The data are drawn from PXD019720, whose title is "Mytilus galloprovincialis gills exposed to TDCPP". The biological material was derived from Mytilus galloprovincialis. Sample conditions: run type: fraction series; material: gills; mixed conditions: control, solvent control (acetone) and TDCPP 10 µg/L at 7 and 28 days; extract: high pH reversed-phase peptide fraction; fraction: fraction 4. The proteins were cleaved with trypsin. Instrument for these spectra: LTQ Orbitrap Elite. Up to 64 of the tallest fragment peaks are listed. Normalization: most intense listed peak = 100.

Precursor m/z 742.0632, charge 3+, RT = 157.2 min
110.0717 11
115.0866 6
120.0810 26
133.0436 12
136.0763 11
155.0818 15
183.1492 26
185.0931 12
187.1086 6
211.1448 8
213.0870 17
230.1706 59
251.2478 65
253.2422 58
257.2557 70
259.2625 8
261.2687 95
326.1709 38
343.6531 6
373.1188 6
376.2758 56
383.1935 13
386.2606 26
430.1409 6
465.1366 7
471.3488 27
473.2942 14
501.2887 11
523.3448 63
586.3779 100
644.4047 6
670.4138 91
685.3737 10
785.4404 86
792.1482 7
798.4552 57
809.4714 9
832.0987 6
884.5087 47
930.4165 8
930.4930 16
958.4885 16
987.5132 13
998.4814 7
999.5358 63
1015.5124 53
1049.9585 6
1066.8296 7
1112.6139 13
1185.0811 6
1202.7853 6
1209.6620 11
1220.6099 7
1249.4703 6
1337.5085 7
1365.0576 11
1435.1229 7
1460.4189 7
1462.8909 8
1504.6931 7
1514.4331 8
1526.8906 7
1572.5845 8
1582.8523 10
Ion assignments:
376.2758 y1
523.3448 y2
670.4138 y3
785.4404 y4
884.5087 y5
999.5358 y6
1112.6139 y7
1209.6620 y8
471.3488 b2
586.3779 b3
798.4552 b5
958.4885 b6
1015.5124 b7
998.4814 b7-17
930.4930 a6
987.5132 a7
155.0818 internal-GP
183.1492 internal-PL-28
185.0931 internal-DP-28
211.1448 internal-PL
213.0870 internal-DP
326.1709 internal-PLD
373.1188 internal-PDC[Carbamidomethyl]
383.1935 internal-GPLD
430.1409 internal-PDC[Carbamidomethyl]G
473.2942 internal-K[TMT6plex]D
685.3737 internal-K[TMT6plex]DPD
120.0810 imm F
133.0436 imm C(cam)
230.1706 tag ion
Candidate: LK[TMT6plex]DPDC[Carbamidomethyl]GPLDVDFFK[TMT6plex]
Posterior probability: 0.99
Modified residues: a TMT 6/10/11-plex tag on K2, carbamidomethylation on C6 and a TMT 6/10/11-plex tag on K15
Precursor mass error: +1.2 ppm
Intensity explained: 65%
Bonds covered: 12 of 14
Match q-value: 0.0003
Protein: Calpain, invertebrate (MGAL_10B085742, A0A8B6BV54)
Location: 340-354
Protein's organism: Mytilus galloprovincialis
Observed mass: 2223.168 Da